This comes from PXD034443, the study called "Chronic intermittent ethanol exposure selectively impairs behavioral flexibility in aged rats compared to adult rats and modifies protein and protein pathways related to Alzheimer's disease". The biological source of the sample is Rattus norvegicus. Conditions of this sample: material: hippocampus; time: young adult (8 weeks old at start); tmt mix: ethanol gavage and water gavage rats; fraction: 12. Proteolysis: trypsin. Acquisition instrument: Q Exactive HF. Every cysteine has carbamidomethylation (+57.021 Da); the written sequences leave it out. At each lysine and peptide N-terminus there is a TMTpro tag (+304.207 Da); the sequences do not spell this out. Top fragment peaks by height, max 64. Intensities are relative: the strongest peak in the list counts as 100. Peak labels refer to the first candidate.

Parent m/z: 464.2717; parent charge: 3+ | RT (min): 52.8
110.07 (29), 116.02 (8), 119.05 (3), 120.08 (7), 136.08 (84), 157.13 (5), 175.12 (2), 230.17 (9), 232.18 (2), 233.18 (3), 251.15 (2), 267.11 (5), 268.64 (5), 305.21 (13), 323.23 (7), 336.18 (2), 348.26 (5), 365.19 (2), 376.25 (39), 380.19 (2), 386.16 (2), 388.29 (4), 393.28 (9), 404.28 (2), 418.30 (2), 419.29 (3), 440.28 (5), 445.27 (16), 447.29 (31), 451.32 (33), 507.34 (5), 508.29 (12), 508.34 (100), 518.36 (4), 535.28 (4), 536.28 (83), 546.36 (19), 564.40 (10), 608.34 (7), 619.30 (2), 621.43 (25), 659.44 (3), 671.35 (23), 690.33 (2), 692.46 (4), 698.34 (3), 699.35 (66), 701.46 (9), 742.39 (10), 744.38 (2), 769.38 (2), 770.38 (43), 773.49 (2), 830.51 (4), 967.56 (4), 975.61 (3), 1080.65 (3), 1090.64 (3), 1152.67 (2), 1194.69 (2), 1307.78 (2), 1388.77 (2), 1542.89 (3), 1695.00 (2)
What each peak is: y1 +K (451.32); y2 +G (508.34); y3 +I (621.43); y4 +A (692.46); b1 +A (376.25); b2 +C (536.28); b3 +Y (699.35); b4 +A (770.38); a1 (348.26); a3 (671.35); a4 (742.39); imm Y (136.08); tag ion (305.21)
Ranking:
  ACYAIGK - 0.99
Mods: only the fixed ones
Formula: C50[13C]14H105N11[15N]4O16S
Calculated mass: 1389.7936 Da
Explained intensity: 65%
Precursor neutral mass: 1389.793 Da